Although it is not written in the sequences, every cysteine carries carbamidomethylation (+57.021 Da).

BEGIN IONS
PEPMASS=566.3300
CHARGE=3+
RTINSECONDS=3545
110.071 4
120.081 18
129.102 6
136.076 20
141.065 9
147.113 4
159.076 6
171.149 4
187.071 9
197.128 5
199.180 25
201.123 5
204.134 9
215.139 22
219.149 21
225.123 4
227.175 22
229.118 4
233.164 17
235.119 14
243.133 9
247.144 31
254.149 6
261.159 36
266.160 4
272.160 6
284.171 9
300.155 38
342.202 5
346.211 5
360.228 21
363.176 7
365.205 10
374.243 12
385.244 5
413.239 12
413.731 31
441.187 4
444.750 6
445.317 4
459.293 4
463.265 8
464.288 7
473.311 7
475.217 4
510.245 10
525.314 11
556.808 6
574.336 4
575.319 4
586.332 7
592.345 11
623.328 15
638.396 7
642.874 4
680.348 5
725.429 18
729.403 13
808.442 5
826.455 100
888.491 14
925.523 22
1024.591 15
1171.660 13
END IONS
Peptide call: ADILIFVVPHQFIGK (firm, 99%)
PTMs: none; Backbone bonds with an ion: 12 of 14; Protein match: Glycerol-3-phosphate dehydrogenase [NAD(+)], cytoplasmic (GPD1, P21695); Taxon: Homo sapiens; Order taken from the database: A1-D2, F12-I13
Peak annotations: H immonium = 110.071 | F immonium = 120.081 | y1-H2O = 129.102 | y1 = 147.113 | a2 = 159.076 | b2 = 187.071 | internal-VP = 197.128 | internal-IL-CO = 199.180 | internal-DI-CO = 201.123 | y2 = 204.134 | internal-FV-CO = 219.149 | internal-IL = 227.175 | internal-DI = 229.118 | internal-IF-CO = 233.164 | internal-PH = 235.119 | internal-FV = 247.144 | internal-IF = 261.159 | a3 = 272.160 | b3 = 300.155 | internal-DIL = 342.202 | internal-FVV = 346.211 | internal-IFV = 360.228 | internal-PHQ = 363.176 | y6++ = 365.205 | internal-LIF = 374.243 | a4 = 385.244 | b4 = 413.239 | y7++ = 413.731 | internal-IFVV = 459.293 | y8++ = 463.265 | y4 = 464.288 | internal-LIFV = 473.311 | internal-PHQF = 510.245 | y5-NH3 = 575.319 | y10++ = 586.332 | y5 = 592.345 | internal-PHQFI = 623.328 | y11++ = 642.874 | internal-PHQFIG = 680.348 | y6 = 729.403 | y7 = 826.455 | y8 = 925.523 | y9 = 1024.591 | y10 = 1171.660

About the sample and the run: The material is from Homo sapiens. Fragmentation | HCD.